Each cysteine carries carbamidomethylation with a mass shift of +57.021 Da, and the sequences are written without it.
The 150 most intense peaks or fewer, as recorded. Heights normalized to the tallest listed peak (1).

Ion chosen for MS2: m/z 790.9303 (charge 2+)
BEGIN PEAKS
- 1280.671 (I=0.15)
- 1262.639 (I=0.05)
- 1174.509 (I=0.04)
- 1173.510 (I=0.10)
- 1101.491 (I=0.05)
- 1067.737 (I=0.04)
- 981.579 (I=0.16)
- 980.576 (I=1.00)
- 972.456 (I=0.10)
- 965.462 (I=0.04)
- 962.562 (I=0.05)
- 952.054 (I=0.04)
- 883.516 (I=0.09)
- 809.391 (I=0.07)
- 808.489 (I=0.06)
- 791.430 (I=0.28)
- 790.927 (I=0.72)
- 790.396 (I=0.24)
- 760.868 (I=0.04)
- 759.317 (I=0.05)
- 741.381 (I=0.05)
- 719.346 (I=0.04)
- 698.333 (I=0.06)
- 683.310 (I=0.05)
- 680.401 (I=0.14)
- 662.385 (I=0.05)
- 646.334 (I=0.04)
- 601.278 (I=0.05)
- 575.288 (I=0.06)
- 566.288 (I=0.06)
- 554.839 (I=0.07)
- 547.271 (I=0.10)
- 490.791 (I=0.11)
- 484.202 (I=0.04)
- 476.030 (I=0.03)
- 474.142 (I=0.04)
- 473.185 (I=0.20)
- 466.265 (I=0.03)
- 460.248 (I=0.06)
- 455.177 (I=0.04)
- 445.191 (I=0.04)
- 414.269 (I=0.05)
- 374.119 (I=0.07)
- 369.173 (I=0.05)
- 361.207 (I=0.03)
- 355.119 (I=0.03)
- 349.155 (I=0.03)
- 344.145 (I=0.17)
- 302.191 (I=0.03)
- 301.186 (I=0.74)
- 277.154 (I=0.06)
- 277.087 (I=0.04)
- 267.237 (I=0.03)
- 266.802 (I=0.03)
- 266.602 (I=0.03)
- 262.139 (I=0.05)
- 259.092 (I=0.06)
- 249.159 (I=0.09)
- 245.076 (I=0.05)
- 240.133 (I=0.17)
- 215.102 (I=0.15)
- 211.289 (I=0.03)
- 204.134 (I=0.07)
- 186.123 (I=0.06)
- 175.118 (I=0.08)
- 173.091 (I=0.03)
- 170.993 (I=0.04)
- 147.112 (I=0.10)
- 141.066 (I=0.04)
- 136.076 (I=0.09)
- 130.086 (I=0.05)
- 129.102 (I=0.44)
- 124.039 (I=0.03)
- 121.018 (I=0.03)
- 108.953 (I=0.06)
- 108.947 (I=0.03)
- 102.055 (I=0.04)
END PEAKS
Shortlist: {"VDEQ(deam)KPPGITTLPGK": 0.99}
Mods: deamidation on Q4
Chemical formula: C70H117N17O24
Calculated monoisotopic mass: 1579.8457 Da
Share of listed intensity explained: 66%
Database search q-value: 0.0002
Precursor neutral mass: 1579.846 Da
Stretches of unproven order: V1-D2, P7-T11
Peak assignments: 102.055 (immonium E), 129.102 (y(1)-H2O), 130.086 (y(1)-NH3), 147.112 (y(1)), 186.123 (y(2)-H2O), 204.134 (y(2)), 215.102 (b(2)), 245.076 (internal DE), 259.092 (internal EQ(deam)), 301.186 (y(3)), 302.191 (y(3) iso1), 344.145 (b(3)), 374.119 (internal DEQ(deam)), 414.269 (y(4)), 445.191 (a(4)), 455.177 (b(4)-H2O), 466.265 (internal PPGIT), 473.185 (b(4)), 490.791 (y(10)²⁺), 554.839 (y(11)²⁺), 575.288 (b(11)-H2O²⁺), 601.278 (b(5)), 698.333 (b(6)), 790.927 (parent²⁺), 791.430 (parent²⁺ iso1), 883.516 (y(9)), 962.562 (y(10)-H2O), 980.576 (y(10)), 981.579 (y(10) iso1), 1280.671 (b(12))

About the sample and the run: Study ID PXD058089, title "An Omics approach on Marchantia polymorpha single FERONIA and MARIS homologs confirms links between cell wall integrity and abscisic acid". Sample organism: Marchantia polymorpha. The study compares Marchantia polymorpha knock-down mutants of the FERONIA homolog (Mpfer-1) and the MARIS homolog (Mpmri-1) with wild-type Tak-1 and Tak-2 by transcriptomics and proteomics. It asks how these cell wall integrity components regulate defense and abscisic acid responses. The digestion used trypsin. Acquisition: HCD on Q Exactive Plus.